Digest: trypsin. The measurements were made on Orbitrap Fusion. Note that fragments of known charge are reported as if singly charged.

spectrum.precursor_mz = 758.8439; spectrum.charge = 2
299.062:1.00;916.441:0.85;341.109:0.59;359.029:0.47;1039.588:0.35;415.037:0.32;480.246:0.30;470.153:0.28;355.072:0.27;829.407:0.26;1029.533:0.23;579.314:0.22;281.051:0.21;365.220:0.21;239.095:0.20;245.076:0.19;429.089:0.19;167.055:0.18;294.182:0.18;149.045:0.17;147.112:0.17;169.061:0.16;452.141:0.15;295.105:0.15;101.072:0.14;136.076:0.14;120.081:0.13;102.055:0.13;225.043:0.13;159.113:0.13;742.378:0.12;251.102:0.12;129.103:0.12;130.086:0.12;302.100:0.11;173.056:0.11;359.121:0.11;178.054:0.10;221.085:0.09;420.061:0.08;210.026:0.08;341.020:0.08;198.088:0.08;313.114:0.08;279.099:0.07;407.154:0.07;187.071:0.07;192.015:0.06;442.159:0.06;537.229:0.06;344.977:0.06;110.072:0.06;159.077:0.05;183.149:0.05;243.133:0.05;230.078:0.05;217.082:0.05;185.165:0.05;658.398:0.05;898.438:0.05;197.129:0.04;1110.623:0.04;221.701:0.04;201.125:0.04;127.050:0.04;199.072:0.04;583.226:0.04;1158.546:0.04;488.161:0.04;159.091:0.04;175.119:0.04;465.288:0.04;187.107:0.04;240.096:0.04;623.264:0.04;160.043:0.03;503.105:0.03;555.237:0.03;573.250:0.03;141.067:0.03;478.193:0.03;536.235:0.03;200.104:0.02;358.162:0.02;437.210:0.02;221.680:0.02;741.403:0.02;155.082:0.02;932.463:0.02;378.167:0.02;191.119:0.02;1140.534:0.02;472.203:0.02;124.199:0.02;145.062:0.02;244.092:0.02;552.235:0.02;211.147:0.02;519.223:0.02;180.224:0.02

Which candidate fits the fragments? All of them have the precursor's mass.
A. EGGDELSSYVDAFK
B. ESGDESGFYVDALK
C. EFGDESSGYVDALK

Answer: A
How many b and y ions does each candidate match? 13 for A, 2 for B and 1 for C.

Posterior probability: 99%
Peaks accounted for:
- y(1), 147.112
- y(2), 294.182
- y(3), 365.220
- y(4), 480.246
- y(5), 579.314
- y(6), 742.378
- y(7), 829.407
- y(8), 916.441
- y(9), 1029.533
- b(2), 187.071
- b(3), 244.092
- b(4), 359.121
- b(5), 488.161
- y(1)-H2O, 129.103
- y(1)-NH3, 130.086
- y(8)-H2O, 898.438
- b(2)-H2O, 169.061
- b(4)-H2O, 341.109
- b(5)-H2O, 470.153
- a(1), 102.055
- a(2), 159.077
- int. GGD, 230.078
- int. GDE, 302.100
- int. DEL, 358.162
- int. YVD, 378.167
- imm. F, 120.081
- imm. Y, 136.076